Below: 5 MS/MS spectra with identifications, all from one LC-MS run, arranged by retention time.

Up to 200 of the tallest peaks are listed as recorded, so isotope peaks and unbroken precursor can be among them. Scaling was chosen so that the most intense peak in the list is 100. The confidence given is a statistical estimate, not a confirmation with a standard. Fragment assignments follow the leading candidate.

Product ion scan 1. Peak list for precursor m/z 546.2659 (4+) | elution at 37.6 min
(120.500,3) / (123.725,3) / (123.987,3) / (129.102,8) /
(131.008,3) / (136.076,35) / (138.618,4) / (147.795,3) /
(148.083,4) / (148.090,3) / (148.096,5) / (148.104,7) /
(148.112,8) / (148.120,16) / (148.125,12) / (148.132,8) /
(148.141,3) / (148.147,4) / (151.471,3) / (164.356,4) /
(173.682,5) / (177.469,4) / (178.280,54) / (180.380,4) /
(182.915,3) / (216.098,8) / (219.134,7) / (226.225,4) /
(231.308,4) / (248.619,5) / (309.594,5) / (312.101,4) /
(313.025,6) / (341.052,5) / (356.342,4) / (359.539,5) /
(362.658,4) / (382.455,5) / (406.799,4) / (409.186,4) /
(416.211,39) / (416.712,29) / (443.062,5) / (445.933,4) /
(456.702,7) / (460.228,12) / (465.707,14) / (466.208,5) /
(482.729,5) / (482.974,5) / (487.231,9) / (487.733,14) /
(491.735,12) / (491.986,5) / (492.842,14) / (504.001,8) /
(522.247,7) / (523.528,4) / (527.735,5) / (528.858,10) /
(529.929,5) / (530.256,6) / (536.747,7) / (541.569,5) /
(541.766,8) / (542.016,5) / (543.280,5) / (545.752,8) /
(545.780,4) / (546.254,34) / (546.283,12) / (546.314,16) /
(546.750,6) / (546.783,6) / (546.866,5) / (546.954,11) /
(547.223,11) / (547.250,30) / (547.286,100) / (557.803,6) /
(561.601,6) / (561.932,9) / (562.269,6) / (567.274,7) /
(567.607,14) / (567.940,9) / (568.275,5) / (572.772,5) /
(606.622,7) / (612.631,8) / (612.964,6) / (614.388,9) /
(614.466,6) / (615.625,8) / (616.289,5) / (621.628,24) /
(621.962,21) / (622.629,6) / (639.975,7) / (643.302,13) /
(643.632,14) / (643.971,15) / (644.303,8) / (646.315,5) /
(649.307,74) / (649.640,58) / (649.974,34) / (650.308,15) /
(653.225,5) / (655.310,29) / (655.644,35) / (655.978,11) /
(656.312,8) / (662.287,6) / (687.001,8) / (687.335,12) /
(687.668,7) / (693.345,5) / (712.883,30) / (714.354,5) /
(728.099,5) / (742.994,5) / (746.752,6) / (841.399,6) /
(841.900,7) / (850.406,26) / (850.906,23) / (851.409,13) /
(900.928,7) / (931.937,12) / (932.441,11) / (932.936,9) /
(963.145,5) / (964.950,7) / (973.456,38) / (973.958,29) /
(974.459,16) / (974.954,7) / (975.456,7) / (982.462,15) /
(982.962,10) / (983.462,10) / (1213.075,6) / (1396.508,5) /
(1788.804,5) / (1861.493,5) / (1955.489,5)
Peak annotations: y2 at 219.134, b8 2+ at 465.707, b9 2+ at 522.247, b10 2+ at 572.772, b15 2+ at 850.406, b15 3+ at 567.274, b16 2+ at 931.937, b16 3+ at 621.628, b17 2+ at 982.462, b17 3+ at 655.310, b8-H2O 2+ at 456.702, b15-H2O 2+ at 841.399, b15-NH3 2+ at 841.900, b17-H2O 2+ at 973.456, p-H2O 4+ at 541.766, Y immonium at 136.076, b8 2+ 13C at 466.208, p-H2O 4+ 13C at 542.016, b16 3+ 13C at 621.962, b17 3+ 13C at 655.644, b17 3+ 13C2 at 655.978, b17 3+ 13C3 at 656.312, b15 2+ 13C at 850.906, b15 2+ 13C2 at 851.409, b16 2+ 13C at 932.441, b16 2+ 13C2 at 932.936, b17-H2O 2+ 13C at 973.958, b17-H2O 2+ 13C2 at 974.459, b17-H2O 2+ 13C3 at 974.954, b17 2+ 13C at 982.962, b17 2+ 13C2 at 983.462
Hits:
1. ESHPHDVQITKESPNYTIS [90%]
Chemical formula: C94H144N26O34 | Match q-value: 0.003 | From protein: Inosine-5'-monophosphate dehydrogenase (guaB, P21879) | Order not shown by the fragments: E1-Q8, K11-N15, I18-S19

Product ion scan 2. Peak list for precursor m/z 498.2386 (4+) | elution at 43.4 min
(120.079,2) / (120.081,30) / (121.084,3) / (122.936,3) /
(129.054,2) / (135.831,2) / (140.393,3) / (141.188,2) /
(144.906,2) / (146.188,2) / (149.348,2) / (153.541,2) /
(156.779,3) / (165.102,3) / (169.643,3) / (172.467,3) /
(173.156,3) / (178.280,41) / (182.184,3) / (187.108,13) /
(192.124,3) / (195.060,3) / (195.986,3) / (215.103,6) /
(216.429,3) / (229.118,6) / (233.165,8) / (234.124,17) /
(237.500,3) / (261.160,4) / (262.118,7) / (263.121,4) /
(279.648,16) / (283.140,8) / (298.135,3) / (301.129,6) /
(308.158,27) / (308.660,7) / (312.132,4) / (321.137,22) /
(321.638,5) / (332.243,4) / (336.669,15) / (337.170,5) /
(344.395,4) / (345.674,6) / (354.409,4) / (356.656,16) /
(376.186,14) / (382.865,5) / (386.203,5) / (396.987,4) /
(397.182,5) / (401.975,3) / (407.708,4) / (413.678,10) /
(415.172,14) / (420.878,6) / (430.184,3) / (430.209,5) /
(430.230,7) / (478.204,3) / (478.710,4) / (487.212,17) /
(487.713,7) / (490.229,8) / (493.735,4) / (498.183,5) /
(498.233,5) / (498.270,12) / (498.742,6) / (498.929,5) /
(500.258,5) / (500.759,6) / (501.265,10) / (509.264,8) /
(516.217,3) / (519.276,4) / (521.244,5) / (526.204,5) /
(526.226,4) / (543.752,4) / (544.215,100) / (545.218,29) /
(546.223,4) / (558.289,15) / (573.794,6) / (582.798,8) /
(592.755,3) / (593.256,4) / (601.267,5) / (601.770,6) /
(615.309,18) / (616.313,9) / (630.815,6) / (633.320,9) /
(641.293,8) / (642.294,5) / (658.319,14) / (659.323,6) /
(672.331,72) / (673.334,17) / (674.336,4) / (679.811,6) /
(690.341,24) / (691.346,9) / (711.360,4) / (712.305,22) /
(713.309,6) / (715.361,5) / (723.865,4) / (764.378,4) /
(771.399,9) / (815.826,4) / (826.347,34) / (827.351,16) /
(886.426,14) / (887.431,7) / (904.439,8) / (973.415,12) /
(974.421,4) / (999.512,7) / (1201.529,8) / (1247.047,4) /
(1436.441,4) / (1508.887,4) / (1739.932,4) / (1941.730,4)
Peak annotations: y5 at 519.276, y7 at 633.320, y8 at 690.341, y8 2+ at 345.674, y10 at 904.439, y11 2+ at 509.264, y12 2+ at 582.798, y15 2+ at 723.865, b2 at 301.129, b4 at 415.172, b5 at 544.215, b6 2+ at 321.137, b7 at 712.305, b7 2+ at 356.656, b8 at 826.347, b8 2+ at 413.678, b9 at 973.415, b9 2+ at 487.212, b10 2+ at 543.752, b11 at 1201.529, b11 2+ at 601.267, y4-H2O at 430.230, y5-H2O at 501.265, y6-H2O at 558.289, y6-H2O 2+ at 279.648, y7-H2O at 615.309, y7-H2O 2+ at 308.158, y8-H2O at 672.331, y8-H2O 2+ at 336.669, y9-H2O at 771.399, y9-H2O 2+ at 386.203, y10-H2O at 886.426, y11-H2O at 999.512, y11-H2O 2+ at 500.258, y12-H2O 2+ at 573.794, y13-H2O 2+ at 630.815, b5-H2O at 526.204, b6-H2O 2+ at 312.132, b9-H2O 2+ at 478.204, b11-NH3 2+ at 592.755, a5 at 516.217, p-H2O 4+ at 493.735, int. DV-CO at 187.108, int. DV at 215.103, int. LD at 229.118, int. FL-CO at 233.165, int. NF-CO at 234.124, int. FL at 261.160, int. NF at 262.118, int. PAN at 283.140, int. FLD at 376.186, int. PANF at 430.209, int. NFLD at 490.229, int. PANFLD at 658.319, F immonium at 120.081, F immonium 13C at 121.084, y7-H2O 2+ 13C at 308.660, b6 2+ 13C at 321.638, y8-H2O 2+ 13C at 337.170, b9-H2O 2+ 13C at 478.710, b9 2+ 13C at 487.713, y11-H2O 2+ 13C at 500.759, b5 13C at 545.218, b5 13C2 at 546.223, b11-NH3 2+ 13C at 593.256, b11 2+ 13C at 601.770, y7-H2O 13C at 616.313, int. PANFLD 13C at 659.323, y8-H2O 13C at 673.334, y8-H2O 13C2 at 674.336, y8 13C at 691.346, b7 13C at 713.309, b8 13C at 827.351, y10-H2O 13C at 887.431, b9 13C at 974.421
Hits:
1. HYGGEPANFLDVGGGATAEK [99%]
Chemical formula: C87H128N24O30 | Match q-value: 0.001 | From protein: Succinate--CoA ligase [ADP-forming] subunit beta (sucC, P80886) | Order not shown by the fragments: H1-Y2, A16-K20

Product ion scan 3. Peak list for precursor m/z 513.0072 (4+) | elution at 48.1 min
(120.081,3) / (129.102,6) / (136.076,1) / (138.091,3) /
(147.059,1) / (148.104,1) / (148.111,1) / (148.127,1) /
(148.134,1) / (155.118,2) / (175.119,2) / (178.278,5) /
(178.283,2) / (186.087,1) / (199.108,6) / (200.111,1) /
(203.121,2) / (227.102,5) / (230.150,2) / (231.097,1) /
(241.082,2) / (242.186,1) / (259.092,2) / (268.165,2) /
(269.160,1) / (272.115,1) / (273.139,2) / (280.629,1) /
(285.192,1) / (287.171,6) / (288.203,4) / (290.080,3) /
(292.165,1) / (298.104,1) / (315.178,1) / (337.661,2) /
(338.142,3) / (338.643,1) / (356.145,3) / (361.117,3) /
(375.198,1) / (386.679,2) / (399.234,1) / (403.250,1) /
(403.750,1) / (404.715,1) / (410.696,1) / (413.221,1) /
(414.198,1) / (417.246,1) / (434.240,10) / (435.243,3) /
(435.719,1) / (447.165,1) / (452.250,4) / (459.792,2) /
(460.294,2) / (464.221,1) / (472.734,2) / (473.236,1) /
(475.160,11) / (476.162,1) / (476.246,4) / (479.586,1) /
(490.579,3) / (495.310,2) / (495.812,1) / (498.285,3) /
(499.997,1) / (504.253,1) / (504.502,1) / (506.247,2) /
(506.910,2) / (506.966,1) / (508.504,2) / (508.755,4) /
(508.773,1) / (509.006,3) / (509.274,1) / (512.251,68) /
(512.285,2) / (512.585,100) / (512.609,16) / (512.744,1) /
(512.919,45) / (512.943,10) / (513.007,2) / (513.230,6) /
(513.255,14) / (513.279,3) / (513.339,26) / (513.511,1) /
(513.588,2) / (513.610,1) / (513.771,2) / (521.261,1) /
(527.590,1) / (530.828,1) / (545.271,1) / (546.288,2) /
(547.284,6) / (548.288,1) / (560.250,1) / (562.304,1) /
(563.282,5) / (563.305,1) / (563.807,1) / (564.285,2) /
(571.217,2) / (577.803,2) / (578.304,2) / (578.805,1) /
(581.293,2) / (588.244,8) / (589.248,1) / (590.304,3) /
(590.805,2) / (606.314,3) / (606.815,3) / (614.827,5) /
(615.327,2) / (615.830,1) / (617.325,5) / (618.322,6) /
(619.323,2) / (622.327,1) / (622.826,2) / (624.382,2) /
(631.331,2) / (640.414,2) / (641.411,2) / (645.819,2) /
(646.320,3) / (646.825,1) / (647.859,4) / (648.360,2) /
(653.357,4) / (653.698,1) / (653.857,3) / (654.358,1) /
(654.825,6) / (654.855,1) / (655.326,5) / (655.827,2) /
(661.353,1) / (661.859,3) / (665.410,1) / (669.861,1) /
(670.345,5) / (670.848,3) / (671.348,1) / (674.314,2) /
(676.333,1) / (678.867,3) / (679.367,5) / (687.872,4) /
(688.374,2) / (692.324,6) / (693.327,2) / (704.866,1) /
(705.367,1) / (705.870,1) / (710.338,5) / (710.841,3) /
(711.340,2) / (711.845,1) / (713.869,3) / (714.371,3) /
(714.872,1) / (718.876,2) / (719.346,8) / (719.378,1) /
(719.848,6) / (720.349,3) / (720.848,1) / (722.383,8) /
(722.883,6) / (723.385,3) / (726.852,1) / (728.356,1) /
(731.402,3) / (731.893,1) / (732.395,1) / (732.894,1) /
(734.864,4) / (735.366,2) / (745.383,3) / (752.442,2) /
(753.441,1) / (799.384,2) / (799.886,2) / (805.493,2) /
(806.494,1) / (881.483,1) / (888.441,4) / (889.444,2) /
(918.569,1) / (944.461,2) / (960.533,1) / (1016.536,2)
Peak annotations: y4 at 452.250, y5 at 581.293, y6 at 710.338, y11 2+ at 631.331, y12 2+ at 687.872, b2 at 290.080, b3 at 361.117, b4 at 475.160, b5 at 588.244, b8 at 944.461, b8 2+ at 472.734, b9 2+ at 521.261, b10 2+ at 577.803, b11 2+ at 606.314, b12 2+ at 670.345, b13 2+ at 734.864, b14 2+ at 799.384, y1-H2O at 129.102, y2-H2O at 230.150, y3-H2O at 287.171, y4-H2O at 434.240, y5-H2O at 563.282, y6-H2O at 692.324, y7-H2O 2+ at 410.696, y11-H2O 2+ at 622.327, y12-H2O 2+ at 678.867, y13-H2O 2+ at 722.383, b5-NH3 at 571.217, b8-NH3 2+ at 464.221, a1 at 147.059, a4 at 447.165, a5 at 560.250, p-H2O 4+ at 508.504, p-NH3 4+ at 508.755, p 4+ at 513.007, int. AN at 186.087, int. EE-CO at 231.097, int. EE-H2O at 241.082, int. EE at 259.092, int. PIG at 268.165, int. DANI at 414.198, F immonium at 120.081, y4-H2O 13C at 435.243, b8 2+ 13C at 473.236, b4 13C at 476.162, p-NH3 4+ 13C at 509.006, y5-H2O 13C at 564.285, b10 2+ 13C at 578.304, b10 2+ 13C2 at 578.805, b5 13C at 589.248, b11 2+ 13C at 606.815, b12 2+ 13C at 670.848, b12 2+ 13C2 at 671.348, y12-H2O 2+ 13C at 679.367, y12 2+ 13C at 688.374, y6-H2O 13C at 693.327, y6 13C at 711.340, y13-H2O 2+ 13C at 722.883, y13-H2O 2+ 13C2 at 723.385, b13 2+ 13C at 735.366, b14 2+ 13C at 799.886
Hits:
1. C[+71.0371]DANISLRPIGQEEFGTK [90%]
From protein: Aspartyl/glutamyl-tRNA(Asn/Gln) amidotransferase subunit B (gatB, O30509)

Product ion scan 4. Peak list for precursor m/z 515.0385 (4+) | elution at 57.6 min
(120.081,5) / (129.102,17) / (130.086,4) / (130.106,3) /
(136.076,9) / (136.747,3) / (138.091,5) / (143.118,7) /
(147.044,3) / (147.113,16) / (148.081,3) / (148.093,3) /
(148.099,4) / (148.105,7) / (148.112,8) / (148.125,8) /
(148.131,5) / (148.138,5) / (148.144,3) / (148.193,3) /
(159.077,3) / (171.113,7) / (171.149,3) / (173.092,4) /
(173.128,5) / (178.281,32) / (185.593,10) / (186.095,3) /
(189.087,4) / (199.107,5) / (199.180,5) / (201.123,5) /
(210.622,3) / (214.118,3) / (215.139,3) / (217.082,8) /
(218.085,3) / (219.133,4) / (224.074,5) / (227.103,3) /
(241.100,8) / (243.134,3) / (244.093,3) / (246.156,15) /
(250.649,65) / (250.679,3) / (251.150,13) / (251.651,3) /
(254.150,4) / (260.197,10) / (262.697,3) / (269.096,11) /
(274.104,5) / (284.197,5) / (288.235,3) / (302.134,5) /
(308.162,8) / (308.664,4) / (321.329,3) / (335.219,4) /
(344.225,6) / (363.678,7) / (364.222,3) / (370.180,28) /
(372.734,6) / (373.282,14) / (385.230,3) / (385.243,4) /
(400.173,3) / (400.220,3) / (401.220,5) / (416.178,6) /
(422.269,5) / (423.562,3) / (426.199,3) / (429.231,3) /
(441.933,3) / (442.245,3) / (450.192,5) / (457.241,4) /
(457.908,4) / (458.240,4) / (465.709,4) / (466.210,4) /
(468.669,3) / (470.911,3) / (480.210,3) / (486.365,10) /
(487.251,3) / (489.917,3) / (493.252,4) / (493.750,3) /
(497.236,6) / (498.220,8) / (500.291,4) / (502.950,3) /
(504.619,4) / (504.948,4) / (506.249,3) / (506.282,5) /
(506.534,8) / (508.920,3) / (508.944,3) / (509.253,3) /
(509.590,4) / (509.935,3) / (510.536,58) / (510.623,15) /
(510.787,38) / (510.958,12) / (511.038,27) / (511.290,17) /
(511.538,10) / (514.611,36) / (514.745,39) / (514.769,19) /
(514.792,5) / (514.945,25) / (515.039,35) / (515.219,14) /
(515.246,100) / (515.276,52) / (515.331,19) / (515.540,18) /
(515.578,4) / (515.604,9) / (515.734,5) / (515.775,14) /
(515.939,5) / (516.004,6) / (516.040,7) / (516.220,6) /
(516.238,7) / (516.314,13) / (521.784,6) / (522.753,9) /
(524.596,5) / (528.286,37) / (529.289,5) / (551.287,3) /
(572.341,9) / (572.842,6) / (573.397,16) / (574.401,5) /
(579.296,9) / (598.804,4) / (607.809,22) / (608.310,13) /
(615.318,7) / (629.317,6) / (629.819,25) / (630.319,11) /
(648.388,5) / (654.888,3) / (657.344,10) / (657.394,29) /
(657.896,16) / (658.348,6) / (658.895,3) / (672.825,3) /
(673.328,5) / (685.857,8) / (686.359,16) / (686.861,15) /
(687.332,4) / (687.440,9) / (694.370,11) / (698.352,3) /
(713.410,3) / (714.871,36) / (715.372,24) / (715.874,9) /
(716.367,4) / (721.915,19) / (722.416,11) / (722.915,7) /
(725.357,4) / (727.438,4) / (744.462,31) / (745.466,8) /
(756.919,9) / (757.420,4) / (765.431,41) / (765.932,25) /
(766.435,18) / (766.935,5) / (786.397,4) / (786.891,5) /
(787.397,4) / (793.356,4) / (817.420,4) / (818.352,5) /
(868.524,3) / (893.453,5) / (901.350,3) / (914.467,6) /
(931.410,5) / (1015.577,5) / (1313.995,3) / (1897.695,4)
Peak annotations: y1 at 147.113, y2 at 260.197, y3 at 373.282, y4 at 486.365, y5 at 573.397, y6 at 687.440, y6 2+ at 344.225, b2 at 215.139, b11 2+ at 685.857, b13 2+ at 786.397, y1-H2O at 129.102, y1-NH3 at 130.086, y6-H2O 2+ at 335.219, p-H2O 4+ at 510.536, p-NH3 4+ at 510.787, p 4+ at 515.039, int. LC[+71.0371]I at 401.220, F immonium at 120.081, Y immonium at 136.076, y1-H2O 13C at 130.106, p-NH3 4+ 13C at 511.038, p-NH3 4+ 13C2 at 511.290, p-NH3 4+ 13C3 at 511.538, y5 13C at 574.401, b13 2+ 13C at 786.891, b13 2+ 13C2 at 787.397
Hits:
1. TLC[+71.0371]IFKITDYTNSILIK [90%]
From protein: DNA polymerase III PolC-type (polC, P13267)

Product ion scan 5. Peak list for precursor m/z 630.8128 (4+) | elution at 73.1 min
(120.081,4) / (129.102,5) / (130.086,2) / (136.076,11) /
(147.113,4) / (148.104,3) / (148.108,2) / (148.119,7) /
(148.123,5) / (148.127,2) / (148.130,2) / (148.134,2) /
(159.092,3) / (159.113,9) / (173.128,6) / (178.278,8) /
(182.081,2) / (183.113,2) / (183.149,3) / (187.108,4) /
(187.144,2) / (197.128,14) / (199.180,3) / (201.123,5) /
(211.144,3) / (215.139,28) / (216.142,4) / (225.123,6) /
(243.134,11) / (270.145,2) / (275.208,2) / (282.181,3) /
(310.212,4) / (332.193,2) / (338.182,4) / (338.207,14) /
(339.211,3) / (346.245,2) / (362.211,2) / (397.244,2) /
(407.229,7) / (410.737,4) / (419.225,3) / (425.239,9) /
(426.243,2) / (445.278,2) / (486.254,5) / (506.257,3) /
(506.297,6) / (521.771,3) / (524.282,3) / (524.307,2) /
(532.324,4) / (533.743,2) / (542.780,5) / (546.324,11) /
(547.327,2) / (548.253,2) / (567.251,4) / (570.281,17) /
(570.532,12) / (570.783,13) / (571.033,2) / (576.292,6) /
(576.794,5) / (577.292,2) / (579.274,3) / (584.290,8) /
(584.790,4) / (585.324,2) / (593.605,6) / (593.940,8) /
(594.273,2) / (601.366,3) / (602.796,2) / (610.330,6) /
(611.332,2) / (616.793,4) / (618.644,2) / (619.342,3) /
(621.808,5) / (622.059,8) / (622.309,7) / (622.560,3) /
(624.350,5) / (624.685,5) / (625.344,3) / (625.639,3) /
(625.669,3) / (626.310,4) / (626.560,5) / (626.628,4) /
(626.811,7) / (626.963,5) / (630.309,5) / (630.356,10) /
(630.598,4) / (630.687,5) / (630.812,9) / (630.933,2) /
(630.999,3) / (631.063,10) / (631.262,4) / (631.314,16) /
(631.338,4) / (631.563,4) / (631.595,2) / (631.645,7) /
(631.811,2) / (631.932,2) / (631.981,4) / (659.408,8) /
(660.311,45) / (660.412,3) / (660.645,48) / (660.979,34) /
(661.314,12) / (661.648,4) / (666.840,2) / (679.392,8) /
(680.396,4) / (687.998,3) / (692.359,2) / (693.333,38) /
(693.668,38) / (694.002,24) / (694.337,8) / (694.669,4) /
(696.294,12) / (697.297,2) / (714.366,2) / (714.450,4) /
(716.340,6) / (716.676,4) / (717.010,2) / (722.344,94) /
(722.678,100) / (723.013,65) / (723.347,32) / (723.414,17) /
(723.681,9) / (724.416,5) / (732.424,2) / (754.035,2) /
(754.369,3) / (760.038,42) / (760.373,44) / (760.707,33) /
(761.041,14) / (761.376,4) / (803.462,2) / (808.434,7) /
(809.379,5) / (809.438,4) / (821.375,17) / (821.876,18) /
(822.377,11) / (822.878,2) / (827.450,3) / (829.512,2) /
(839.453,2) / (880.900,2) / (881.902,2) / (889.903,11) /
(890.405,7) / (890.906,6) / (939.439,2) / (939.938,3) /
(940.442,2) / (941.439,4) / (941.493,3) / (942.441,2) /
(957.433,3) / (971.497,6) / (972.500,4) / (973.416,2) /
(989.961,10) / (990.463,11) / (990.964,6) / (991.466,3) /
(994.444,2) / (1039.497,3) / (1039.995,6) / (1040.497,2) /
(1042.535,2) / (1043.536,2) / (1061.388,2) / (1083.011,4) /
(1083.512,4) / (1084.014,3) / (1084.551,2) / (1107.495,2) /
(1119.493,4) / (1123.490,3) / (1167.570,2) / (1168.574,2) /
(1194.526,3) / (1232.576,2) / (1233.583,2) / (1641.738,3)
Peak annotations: y1 at 147.113, y2 at 275.208, y3 at 346.245, y4 at 532.324, y5 at 679.392, y6 at 808.434, y7 at 971.497, y7 2+ at 486.254, y8 at 1042.535, y8 2+ at 521.771, y13 at 1641.738, y13 2+ at 821.375, y14 2+ at 889.903, y14 3+ at 593.605, y15 2+ at 939.439, y15 3+ at 626.628, y16 2+ at 989.961, y16 3+ at 660.311, y17 2+ at 1039.497, y17 3+ at 693.333, y18 2+ at 1083.011, y18 3+ at 722.344, y19 3+ at 760.038, y19 4+ at 570.281, b2 at 243.134, y1-H2O at 129.102, y1-NH3 at 130.086, y14-H2O 2+ at 880.900, b2-H2O at 225.123, b3-H2O at 338.207, b4-H2O at 425.239, b5-H2O at 524.307, a2 at 215.139, p-H2O 4+ at 626.310, p-NH3 4+ at 626.560, p 4+ at 630.812, int. SV-CO at 159.113, int. LS-CO at 173.128, int. LS-H2O at 183.113, int. SV at 187.108, int. LS at 201.123, int. TVH at 338.182, F immonium at 120.081, Y immonium at 136.076, W immonium at 159.092, a2 13C at 216.142, b3-H2O 13C at 339.211, b4-H2O 13C at 426.243, y19 4+ 13C at 570.532, y19 4+ 13C2 at 570.783, y19 4+ 13C3 at 571.033, y14 3+ 13C at 593.940, y14 3+ 13C2 at 594.273, p-NH3 4+ 13C at 626.811, y15 3+ 13C at 626.963, p 4+ 13C at 631.063, p 4+ 13C2 at 631.314, p 4+ 13C3 at 631.563, y16 3+ 13C at 660.645, y16 3+ 13C2 at 660.979, y16 3+ 13C3 at 661.314, y5 13C at 680.396, y17 3+ 13C at 693.668, y17 3+ 13C2 at 694.002, y17 3+ 13C3 at 694.337, y18 3+ 13C at 722.678, y18 3+ 13C2 at 723.013, y18 3+ 13C3 at 723.347, y19 3+ 13C at 760.373, y19 3+ 13C2 at 760.707, y19 3+ 13C3 at 761.041, y6 13C at 809.438, y13 2+ 13C at 821.876, y13 2+ 13C2 at 822.377, y13 2+ 13C3 at 822.878, y14 2+ 13C at 890.405, y14 2+ 13C2 at 890.906, y15 2+ 13C at 939.938, y15 2+ 13C2 at 940.442, y7 13C at 972.500, y16 2+ 13C at 990.463, y16 2+ 13C2 at 990.964, y16 2+ 13C3 at 991.466, y17 2+ 13C at 1039.995, y17 2+ 13C2 at 1040.497, y8 13C at 1043.536, y18 2+ 13C at 1083.512, y18 2+ 13C2 at 1084.014
Hits:
1. ELLSVTVHPEDEEAYEFWAKK [99%]
Chemical formula: C116H170N26O37 | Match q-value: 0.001 | From protein: Alanine--tRNA ligase (alaS, O34526) | Order not shown by the fragments: E1-L2, P9-E13

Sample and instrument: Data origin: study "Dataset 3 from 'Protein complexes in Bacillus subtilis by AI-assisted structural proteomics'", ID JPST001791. Organism(s): Bacillus subtilis subsp. subtilis str. 168. In-cell crosslinking mass spectrometry with the cleavable crosslinker DSSO was used to map protein-protein interactions in Bacillus subtilis. For this dataset the soluble proteome of crosslinked cells was separated by protein size exclusion chromatography into pools, each digested, with crosslinked peptides enriched and fractionated by cation exchange and peptide size exclusion chromatography before LC-MS; results were used to validate AlphaFold-Multimer models. Recorded for this sample: strain: 168; material: cells, soluble proteome; treatment: in-cell crosslinking with DSSO; extract: crosslinked peptides enriched by cation exchange and size exclusion chromatography. Digestion protease: trypsin. The data come from Orbitrap Fusion Lumos.